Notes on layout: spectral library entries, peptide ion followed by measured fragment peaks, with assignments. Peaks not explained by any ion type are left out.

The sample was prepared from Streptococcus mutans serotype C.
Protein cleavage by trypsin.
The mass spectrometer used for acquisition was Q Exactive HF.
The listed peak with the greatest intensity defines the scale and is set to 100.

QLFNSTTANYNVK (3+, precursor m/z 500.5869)
mz:120.081 ab:100 "imm. F"
mz:129.102 ab:34 "y1-H2O"
mz:130.086 ab:21 "y1-NH3"
mz:136.075 ab:25 "imm. Y"
mz:145.097 ab:13 "TA-CO internal"
mz:147.113 ab:25 "y1"
mz:173.092 ab:11 "TA internal"
mz:186.087 ab:13 "AN internal"
mz:202.082 ab:10 "NS internal"
mz:214.155 ab:26 "a2"
mz:224.139 ab:21 "b2-H2O"
mz:225.122 ab:14 "b2-NH3"
mz:242.150 ab:20 "b2"
mz:246.181 ab:19 "y2"
mz:250.119 ab:10 "NY-CO internal"
mz:262.118 ab:31 "FN internal"
mz:278.111 ab:37 "NY internal"
mz:343.198 ab:11 "y3-NH3"
mz:349.149 ab:13 "FNS internal"
mz:360.223 ab:24 "y3"
mz:371.206 ab:17 "b3-H2O"
mz:389.216 ab:16 "b3"
mz:392.154 ab:19 "NYN internal"
mz:485.250 ab:22 "b4-H2O"
mz:523.287 ab:31 "y4"
mz:572.280 ab:17 "b5-H2O"
mz:620.301 ab:14 "y5-NH3"
mz:637.329 ab:57 "y5"
mz:708.366 ab:61 "y6"
mz:809.414 ab:49 "y7"
Assignment confidence: 99%

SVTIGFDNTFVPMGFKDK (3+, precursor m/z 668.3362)
mz:147.112 ab:7 "y1"
mz:159.113 ab:81 "a2"
mz:187.108 ab:27 "b2"
mz:187.144 ab:35 "TI-CO internal"
mz:215.140 ab:12 "TI internal"
mz:262.140 ab:5 "y2"
mz:270.145 ab:21 "b3-H2O"
mz:286.121 ab:6 "PMG internal"
mz:288.155 ab:13 "b3"
mz:390.234 ab:8 "y3"
mz:411.712 ab:6 "y7++"
mz:433.192 ab:8 "PMGF internal"
mz:537.303 ab:5 "y4"
mz:561.286 ab:10 "PMGFK internal"
mz:594.325 ab:14 "y5"
mz:676.312 ab:7 "PMGFKD internal"
mz:725.368 ab:9 "y6"
mz:804.407 ab:8 "y7-H2O"
mz:822.417 ab:100 "y7"
mz:921.484 ab:17 "y8"
mz:1068.556 ab:15 "y9"
mz:1169.597 ab:7 "y10"
mz:1283.633 ab:5 "y11"
mz:1398.663 ab:5 "y12"
Assignment confidence: 99%